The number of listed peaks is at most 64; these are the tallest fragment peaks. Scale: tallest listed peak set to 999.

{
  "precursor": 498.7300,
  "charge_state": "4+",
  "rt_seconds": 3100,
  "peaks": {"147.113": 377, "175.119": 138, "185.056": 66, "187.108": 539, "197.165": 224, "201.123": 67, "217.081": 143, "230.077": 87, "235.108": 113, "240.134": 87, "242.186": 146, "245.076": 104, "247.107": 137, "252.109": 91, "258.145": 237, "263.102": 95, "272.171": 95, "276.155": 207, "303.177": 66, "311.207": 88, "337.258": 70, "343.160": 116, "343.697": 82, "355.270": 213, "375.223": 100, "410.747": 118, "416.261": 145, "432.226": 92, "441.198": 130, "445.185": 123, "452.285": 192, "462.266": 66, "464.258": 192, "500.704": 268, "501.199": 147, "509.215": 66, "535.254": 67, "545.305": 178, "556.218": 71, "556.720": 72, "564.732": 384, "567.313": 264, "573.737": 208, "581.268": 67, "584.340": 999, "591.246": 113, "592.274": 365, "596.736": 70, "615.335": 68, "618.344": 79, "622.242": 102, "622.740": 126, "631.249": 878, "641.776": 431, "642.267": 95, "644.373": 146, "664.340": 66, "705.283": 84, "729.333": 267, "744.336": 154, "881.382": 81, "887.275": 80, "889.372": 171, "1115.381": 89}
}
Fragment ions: y1 +K (147.113) | y2 +E (276.155) | y3 +V (375.223) | y4 +C(cam) (535.254) | y5 +G (592.274) | y6 +H (729.333) | y7 +C(cam) (889.372) | y7(2+) (445.185) | y8(2+) +Q (509.215) | y9(2+) +E (573.737) | y10(2+) +D (631.249) | b2 +KI (242.186) | b3 +L (355.270) | b5 +ND (584.340) | y2-H2O (258.145) | y8-NH3(2+) (500.704) | y9-H2O(2+) (564.732) | y10-H2O(2+) (622.242) | y10-NH3(2+) (622.740) | b3-H2O (337.258) | b4-NH3 (452.285) | b5-NH3 (567.313) | DE-CO internal (217.081) | ND internal (230.077) | DF-CO internal (235.108) | DE internal (245.076) | DF internal (263.102) | LND internal (343.160)
Candidates:
- KILNDFDEQC(cam)HGC(cam)VEK 0.99
PTMs: carbamidomethylation on C10 and carbamidomethylation on C13; Calculated mass: 1990.8877 Da; Mass error: +1.6 ppm; Cleavages seen: 13 of 15; Species: Nematostella vectensis; Neutral mass: 1990.891 Da

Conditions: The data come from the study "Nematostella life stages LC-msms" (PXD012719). In terms of species, the sample is from Nematostella vectensis. Proteins were subjected to digestion with trypsin. Fragmentation: HCD; instrument: Q Exactive.